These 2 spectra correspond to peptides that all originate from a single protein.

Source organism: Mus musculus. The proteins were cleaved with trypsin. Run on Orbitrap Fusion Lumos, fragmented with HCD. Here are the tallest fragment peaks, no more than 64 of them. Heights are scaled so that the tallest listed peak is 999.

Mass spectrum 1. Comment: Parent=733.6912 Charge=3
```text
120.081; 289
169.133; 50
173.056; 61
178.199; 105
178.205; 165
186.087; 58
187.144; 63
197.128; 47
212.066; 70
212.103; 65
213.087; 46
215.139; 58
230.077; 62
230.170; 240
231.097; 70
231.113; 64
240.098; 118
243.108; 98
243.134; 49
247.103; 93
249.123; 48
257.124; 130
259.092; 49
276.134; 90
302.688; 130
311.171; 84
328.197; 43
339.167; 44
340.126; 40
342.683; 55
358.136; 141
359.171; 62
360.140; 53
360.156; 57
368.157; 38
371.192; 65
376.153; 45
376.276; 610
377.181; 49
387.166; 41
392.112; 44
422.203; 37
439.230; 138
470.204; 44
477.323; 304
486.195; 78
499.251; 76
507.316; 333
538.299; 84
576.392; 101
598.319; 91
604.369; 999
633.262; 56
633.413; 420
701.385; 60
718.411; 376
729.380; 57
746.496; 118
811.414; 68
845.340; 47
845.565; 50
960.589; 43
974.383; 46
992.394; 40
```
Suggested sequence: DGGQQFTEEFQTLNPMK(+229.16)
Reliability: high
Labelled peaks:
```text
120.081; 289 immonium F
169.133; 50 ?
173.056; 61 b2
178.199; 105 ?
178.205; 165 ?
186.087; 58 internal GQ
187.144; 63 internal TL-CO
197.128; 47 internal TL-H2O
212.066; 70 b3-H2O
212.103; 65 internal NP
213.087; 46 internal TE-H2O
215.139; 58 internal TL
230.077; 62 b3
230.170; 240 intact tag
231.097; 70 internal TE
231.113; 64 internal FT-H2O
240.098; 118 ?
243.108; 98 internal GGQ
243.134; 49 ?
247.103; 93 ?
249.123; 48 internal FT
257.124; 130 internal QQ
259.092; 49 internal EE
276.134; 90 internal QF
302.688; 130 y3++
311.171; 84 ?
328.197; 43 ?
339.167; 44 ?
340.126; 40 b4-H2O
342.683; 55 ?
358.136; 141 b4
359.171; 62 internal QFT-H2O
360.140; 53 internal TEE
360.156; 57 ?
368.157; 38 ?
371.192; 65 ?
376.153; 45 ?
376.276; 610 y1
377.181; 49 internal QFT
387.166; 41 ?
392.112; 44 ?
422.203; 37 ?
439.230; 138 ?
470.204; 44 ?
477.323; 304 ?
486.195; 78 b5
499.251; 76 ?
507.316; 333 y2
538.299; 84 ?
576.392; 101 ?
598.319; 91 ?
604.369; 999 y3
633.262; 56 b6
633.413; 420 ?
701.385; 60 y4-NH3
718.411; 376 y4
729.380; 57 ?
746.496; 118 ?
811.414; 68 ?
845.340; 47 b8-H2O
845.565; 50 ?
960.589; 43 ?
974.383; 46 b9-H2O
992.394; 40 b9
```

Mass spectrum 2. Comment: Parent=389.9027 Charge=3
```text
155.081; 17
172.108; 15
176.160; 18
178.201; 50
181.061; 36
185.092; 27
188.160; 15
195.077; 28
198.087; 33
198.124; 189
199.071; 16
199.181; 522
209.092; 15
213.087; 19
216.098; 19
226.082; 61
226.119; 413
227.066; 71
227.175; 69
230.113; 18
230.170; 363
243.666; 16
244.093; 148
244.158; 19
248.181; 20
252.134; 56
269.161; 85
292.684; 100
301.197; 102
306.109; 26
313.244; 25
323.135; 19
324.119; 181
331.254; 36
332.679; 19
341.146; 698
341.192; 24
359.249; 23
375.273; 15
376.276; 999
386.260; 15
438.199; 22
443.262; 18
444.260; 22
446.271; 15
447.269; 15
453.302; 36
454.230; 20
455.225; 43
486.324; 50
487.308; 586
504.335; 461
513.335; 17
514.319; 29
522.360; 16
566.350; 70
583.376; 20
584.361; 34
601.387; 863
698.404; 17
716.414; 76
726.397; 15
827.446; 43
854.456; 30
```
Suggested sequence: LLPQDPQK(+229.16)
Reliability: high
Labelled peaks:
```text
155.081; 17 ?
172.108; 15 ?
176.160; 18 ?
178.201; 50 ?
181.061; 36 ?
185.092; 27 internal DP-CO
188.160; 15 ?
195.077; 28 ?
198.087; 33 ?
198.124; 189 internal PQ-CO
199.071; 16 ?
199.181; 522 a2
209.092; 15 ?
213.087; 19 internal DP
216.098; 19 internal QD-CO
226.082; 61 ?
226.119; 413 internal PQ
227.066; 71 ?
227.175; 69 b2
230.113; 18 ?
230.170; 363 intact tag
243.666; 16 ?
244.093; 148 internal QD
244.158; 19 y2-NH3++
248.181; 20 ?
252.134; 56 ?
269.161; 85 ?
292.684; 100 y3-NH3++
301.197; 102 y3++
306.109; 26 ?
313.244; 25 ?
323.135; 19 ?
324.119; 181 ?
331.254; 36 ?
332.679; 19 ?
341.146; 698 internal PQD
341.192; 24 ?
359.249; 23 y1-NH3
375.273; 15 ?
376.276; 999 y1
386.260; 15 ?
438.199; 22 internal PQDP
443.262; 18 ?
444.260; 22 ?
446.271; 15 ?
447.269; 15 ?
453.302; 36 ?
454.230; 20 internal LPQD
455.225; 43 ?
486.324; 50 y2-H2O
487.308; 586 y2-NH3
504.335; 461 y2
513.335; 17 ?
514.319; 29 ?
522.360; 16 ?
566.350; 70 ?
583.376; 20 y3-H2O
584.361; 34 y3-NH3
601.387; 863 y3
698.404; 17 y4-H2O
716.414; 76 y4
726.397; 15 ?
827.446; 43 y5-NH3
854.456; 30 ?
```

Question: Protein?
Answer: Maleylacetoacetate isomerase (Gstz1, Q9WVL0).

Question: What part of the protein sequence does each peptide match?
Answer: DGGQQFTEEFQTLNPMK (41-57), LLPQDPQK (88-95).

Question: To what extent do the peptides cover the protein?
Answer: Covered residues: 25/216 (12%).